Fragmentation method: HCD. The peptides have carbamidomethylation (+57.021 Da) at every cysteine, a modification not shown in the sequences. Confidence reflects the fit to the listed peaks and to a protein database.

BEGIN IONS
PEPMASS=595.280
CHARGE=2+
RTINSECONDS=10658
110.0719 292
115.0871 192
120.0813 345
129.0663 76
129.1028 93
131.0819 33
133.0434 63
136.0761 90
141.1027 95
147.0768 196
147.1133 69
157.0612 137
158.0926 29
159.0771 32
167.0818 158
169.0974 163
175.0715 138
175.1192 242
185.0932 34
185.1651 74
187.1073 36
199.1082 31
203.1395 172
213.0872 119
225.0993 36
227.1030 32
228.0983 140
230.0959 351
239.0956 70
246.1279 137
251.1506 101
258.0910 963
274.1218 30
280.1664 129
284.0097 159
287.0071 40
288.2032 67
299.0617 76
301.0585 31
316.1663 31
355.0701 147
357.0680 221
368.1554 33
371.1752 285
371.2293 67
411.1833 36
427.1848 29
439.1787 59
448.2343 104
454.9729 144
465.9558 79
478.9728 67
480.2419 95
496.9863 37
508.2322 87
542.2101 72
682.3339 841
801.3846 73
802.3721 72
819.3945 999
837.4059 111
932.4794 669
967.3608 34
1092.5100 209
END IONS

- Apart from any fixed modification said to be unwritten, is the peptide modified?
  No.

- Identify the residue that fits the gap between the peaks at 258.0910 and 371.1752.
  Between the peaks lies a gap of 113.0842, matching leucine or isoleucine (L/I), for which the residue mass is 113.0841.

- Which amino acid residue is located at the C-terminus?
  R (arginine).

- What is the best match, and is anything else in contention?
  {"PCLHSFCLR": "90%"}

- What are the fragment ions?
  imm(H) (110.0719), imm(F) (120.0813), imm(C(cam)) (133.0434), y1-NH3 (158.0926), y1 (175.1192), internal HS (225.0993), a2 (230.0959), internal CL-CO (246.1279), internal LH (251.1506), b2 (258.0910), internal CL (274.1218), y2 (288.2032), b3 (371.1752), internal CLH (411.1833), y3 (448.2343), a4 (480.2419), b4 (508.2322), y5 (682.3339), y6-H2O (801.3846), y6-NH3 (802.3721), y6 (819.3945), y7 (932.4794), y8 (1092.5100)

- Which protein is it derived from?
  E3 ubiquitin-protein ligase TRIM33 (TRIM33, Q9UPN9), residues 144 to 152.

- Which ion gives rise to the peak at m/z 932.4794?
  The ion observed at m/z 932.4794 is y7. It represents the last 7 residues (LHSFCLR), charge 1+.

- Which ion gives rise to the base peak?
  You are looking at y6 at m/z 819.3945, which corresponds to the last 6 residues (HSFCLR), charge 1+.

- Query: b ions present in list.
  b2, b3 and b4.